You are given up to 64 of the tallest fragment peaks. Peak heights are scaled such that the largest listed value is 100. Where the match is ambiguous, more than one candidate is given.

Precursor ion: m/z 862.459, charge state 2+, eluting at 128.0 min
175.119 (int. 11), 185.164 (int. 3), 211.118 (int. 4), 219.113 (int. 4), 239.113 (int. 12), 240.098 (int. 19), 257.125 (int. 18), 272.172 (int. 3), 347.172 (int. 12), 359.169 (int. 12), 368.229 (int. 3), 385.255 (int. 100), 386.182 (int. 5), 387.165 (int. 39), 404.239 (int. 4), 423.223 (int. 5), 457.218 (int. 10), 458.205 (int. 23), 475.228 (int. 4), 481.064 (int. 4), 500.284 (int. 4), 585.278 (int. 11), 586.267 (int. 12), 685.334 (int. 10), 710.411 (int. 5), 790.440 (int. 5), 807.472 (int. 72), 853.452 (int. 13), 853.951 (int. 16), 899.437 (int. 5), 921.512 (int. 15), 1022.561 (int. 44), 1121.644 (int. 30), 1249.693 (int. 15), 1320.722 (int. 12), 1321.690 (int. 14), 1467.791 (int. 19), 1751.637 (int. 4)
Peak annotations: 175.119 is y1 +R, 385.255 is y3 +PL, 500.284 is y4 +D, 710.411 is y6 +PI, 807.472 is y7 +P, 404.239 is y7^2, 921.512 is y8 +N, 1022.561 is y9 +T, 1121.644 is y10 +V, 1249.693 is y11 +Q, 1320.722 is y12 +A, 1467.791 is y13 +F, 257.125 is b2 +QQ, 475.228 is b4 +FA, 368.229 is y3-NH3, 790.440 is y7-NH3, 239.113 is b2-H2O, 240.098 is b2-NH3, 386.182 is b3-H2O, 387.165 is b3-NH3, 457.218 is b4-H2O, 458.205 is b4-NH3, 585.278 is b5-H2O, 586.267 is b5-NH3, 685.334 is b6-NH3, 899.437 is b8-H2O, 853.452 is precursor-H2O^2, 853.951 is precursor-NH3^2, 219.113 is FA internal, 347.172 is QFA internal, 423.223 is PPID internal
Top hit: QQFAQVTNPPIDPLR
Confidence: firm
Molecular formula: C77H122N22O23; Calculated mass: 1722.9053 Da; Intensity explained: 93%; Cleavages seen: 11 of 14; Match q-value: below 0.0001; From protein: Glutamate synthase [NADPH] large chain (gltB, Q9HUD5); Taxon: Pseudomonas aeruginosa; Measured neutral mass: 1722.903 Da; Stretches of unproven order: P10-I11, P13-L14

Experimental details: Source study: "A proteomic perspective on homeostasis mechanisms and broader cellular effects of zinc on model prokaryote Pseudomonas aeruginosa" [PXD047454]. The sample was sourced from Pseudomonas aeruginosa PAO1. Experimental condition: material: cells; medium: M9 minimal medium; time: 16 h (mid-log phase). Proteolysis was carried out with trypsin. Instrument used: Q Exactive.